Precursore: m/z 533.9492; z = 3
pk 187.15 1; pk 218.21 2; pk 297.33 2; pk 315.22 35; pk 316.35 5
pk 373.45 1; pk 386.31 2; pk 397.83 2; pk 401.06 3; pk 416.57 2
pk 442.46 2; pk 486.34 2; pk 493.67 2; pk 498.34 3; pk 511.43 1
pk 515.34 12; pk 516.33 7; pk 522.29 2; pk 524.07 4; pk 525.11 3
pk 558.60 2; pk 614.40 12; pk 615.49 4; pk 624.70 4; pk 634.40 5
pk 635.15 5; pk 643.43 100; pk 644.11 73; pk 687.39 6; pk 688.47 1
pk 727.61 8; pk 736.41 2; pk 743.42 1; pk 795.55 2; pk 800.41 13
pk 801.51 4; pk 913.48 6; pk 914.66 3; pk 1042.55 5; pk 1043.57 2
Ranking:
1. [Carbamidomethyl]-RGDEVWIEKDPAK	70%
Peak labels: 218.21 (y2) | 315.22 (y3) | 515.34 (b4) | 614.40 (b5) | 615.49 (b5 13C) | 634.40 (b10-18(2+)) | 643.43 (b10(2+)) | 687.39 (y6) | 688.47 (y6 13C) | 727.61 (b12(2+)) | 800.41 (b6 or y7) | 913.48 (b7) | 914.66 (b7 13C) | 1042.55 (b8) | 1043.57 (b8 13C)

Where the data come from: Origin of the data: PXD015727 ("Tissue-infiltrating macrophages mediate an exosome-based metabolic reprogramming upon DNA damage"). Sample: Mus musculus. The sample: run type: fraction series; material: bone marrow-derived macrophage conditioned medium; medium: serum-free medium; time: 24 hours culture; extract: SDS-PAGE gel slices, in-gel trypsin digest. Digestion was done with trypsin. The instrument was LTQ Orbitrap. Low-resolution MS/MS; allow 0.5 m/z on fragment masses.